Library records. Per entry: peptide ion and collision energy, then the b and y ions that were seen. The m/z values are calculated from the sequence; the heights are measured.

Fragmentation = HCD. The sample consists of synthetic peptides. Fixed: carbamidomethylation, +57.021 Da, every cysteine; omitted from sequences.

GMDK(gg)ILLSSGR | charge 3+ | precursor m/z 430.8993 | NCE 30
175.119 | 0.06 = y1; 189.069 | 0.04 = b2; 203.606 | 0.02 = y4^2;
232.140 | 0.05 = y2; 260.148 | 0.02 = y5^2; 304.096 | 0.03 = b3;
319.172 | 0.17 = y3; 406.204 | 1.00 = y4; 519.289 | 0.75 = y5;
546.234 | 0.12 = b4; 632.373 | 0.24 = y6; 659.318 | 0.25 = b5;
745.457 | 0.07 = y7; 772.402 | 0.14 = b6

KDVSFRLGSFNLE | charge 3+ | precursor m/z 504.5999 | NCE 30
148.060 | 1.00 = y1; 244.129 | 0.06 = b2; 261.145 | 0.26 = y2;
343.198 | 0.04 = b3; 367.203 | 0.04 = b6^2; 423.745 | 0.01 = b7^2;
452.256 | 0.04 = b8^2; 495.772 | 0.33 = b9^2; 569.306 | 0.32 = b10^2;
626.328 | 1.00 = b11^2; 682.870 | 0.20 = b12^2

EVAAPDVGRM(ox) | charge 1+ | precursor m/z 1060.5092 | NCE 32
300.155 | 0.11 = b3; 371.193 | 0.10 = b4; 379.176 | 0.07 = y3;
478.244 | 1.00 = y4; 583.272 | 0.06 = b6; 682.341 | 0.14 = b7;
761.361 | 0.04 = y7; 895.463 | 0.49 = b9; 931.467 | 0.07 = y9

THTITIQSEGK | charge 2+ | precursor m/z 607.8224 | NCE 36
147.113 | 0.06 = y1; 204.134 | 0.28 = y2; 239.114 | 1.00 = b2;
333.177 | 0.06 = y3; 334.192 | 0.01 = b6^2; 340.162 | 0.19 = b3;
420.209 | 0.26 = y4; 453.246 | 0.03 = b4; 548.267 | 0.17 = y5;
554.293 | 0.03 = b5; 557.299 | 0.06 = y10^2; 661.352 | 0.11 = y6;
667.377 | 0.01 = b6; 762.399 | 0.20 = y7; 875.483 | 0.13 = y8;
976.531 | 0.29 = y9

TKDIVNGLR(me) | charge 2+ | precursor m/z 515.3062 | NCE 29
189.135 | 0.06 = y1; 230.150 | 0.20 = b2; 345.177 | 0.15 = b3;
359.240 | 0.05 = y3; 458.261 | 0.06 = b4; 464.782 | 0.16 = y8^2;
473.283 | 0.16 = y4; 557.329 | 0.02 = b5; 572.352 | 0.30 = y5;
685.436 | 0.26 = y6; 800.462 | 1.00 = y7

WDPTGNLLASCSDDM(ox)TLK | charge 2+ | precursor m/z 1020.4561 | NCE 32
147.113 | 0.10 = y1; 260.197 | 0.10 = y2; 302.114 | 0.19 = b2;
361.245 | 0.12 = y3; 508.280 | 0.22 = y4; 557.235 | 0.06 = b5;
623.307 | 0.17 = y5; 671.278 | 0.10 = b6; 738.334 | 0.06 = y6;
784.362 | 0.19 = b7; 825.366 | 0.16 = y7; 869.903 | 0.33 = y16^2;
897.446 | 0.08 = b8; 968.484 | 0.03 = b9; 985.396 | 0.20 = y8;
1072.429 | 0.68 = y9; 1143.466 | 1.00 = y10; 1256.550 | 0.56 = y11;
1369.634 | 0.15 = y12; 1483.677 | 0.07 = y13; 1540.698 | 0.15 = y14;
1641.746 | 0.04 = y15; 1738.799 | 0.04 = y16